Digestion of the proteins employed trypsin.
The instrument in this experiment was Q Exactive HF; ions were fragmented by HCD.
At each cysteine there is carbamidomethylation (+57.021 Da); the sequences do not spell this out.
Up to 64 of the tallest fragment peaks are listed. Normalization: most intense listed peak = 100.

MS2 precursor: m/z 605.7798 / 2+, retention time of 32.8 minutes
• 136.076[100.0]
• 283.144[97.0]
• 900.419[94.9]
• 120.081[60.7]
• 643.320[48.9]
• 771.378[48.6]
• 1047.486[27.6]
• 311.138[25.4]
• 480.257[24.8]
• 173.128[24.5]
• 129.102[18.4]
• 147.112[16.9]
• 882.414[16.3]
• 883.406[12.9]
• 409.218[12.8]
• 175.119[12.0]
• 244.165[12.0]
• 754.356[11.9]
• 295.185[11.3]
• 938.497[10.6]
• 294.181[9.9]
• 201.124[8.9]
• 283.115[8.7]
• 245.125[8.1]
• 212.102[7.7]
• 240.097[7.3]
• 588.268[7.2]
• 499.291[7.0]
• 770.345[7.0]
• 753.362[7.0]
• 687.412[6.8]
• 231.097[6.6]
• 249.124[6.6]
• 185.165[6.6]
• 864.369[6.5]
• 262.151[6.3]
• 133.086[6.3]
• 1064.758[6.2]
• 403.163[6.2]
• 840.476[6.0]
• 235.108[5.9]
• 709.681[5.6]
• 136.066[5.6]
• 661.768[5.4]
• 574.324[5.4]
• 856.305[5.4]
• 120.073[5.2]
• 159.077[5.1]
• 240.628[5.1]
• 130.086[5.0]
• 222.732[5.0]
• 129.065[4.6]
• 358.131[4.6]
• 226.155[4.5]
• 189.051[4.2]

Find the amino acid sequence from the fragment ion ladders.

The neutral mass is 1209.545 Da for the 2+ precursor at m/z 605.7798.

With water plus a proton (19.018) as the starting point, the y ladder from the C-terminus reads:
y1 175.119: +156.101 = R
y2 262.151: +87.032 = S
y3 409.218: +147.067 = F
y4 480.257: +71.039 = A
y5 643.320: +163.063 = Y
y6 771.378: +128.058 = Q
y7 900.419: +129.041 = E
y8 1047.486: +147.067 = F
End of the y ladder to MH+: 163.07 = Y

Assigned peptide YFEQYAFSR, theoretical mass 1209.545 Da.

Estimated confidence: firm, 99%
Labelled peaks:
imm(F) 120.081
imm(Y) 136.076
y1 175.119
internal-YA 235.108
y4^2+ 240.628
y2-17 245.125
y2 262.151
a2 283.144
b2 311.138
y3 409.218
y4 480.257
y5 643.320
y6-18 753.362
y6-17 754.356
y6 771.378
y7-18 882.414
y7 900.419
y8 1047.486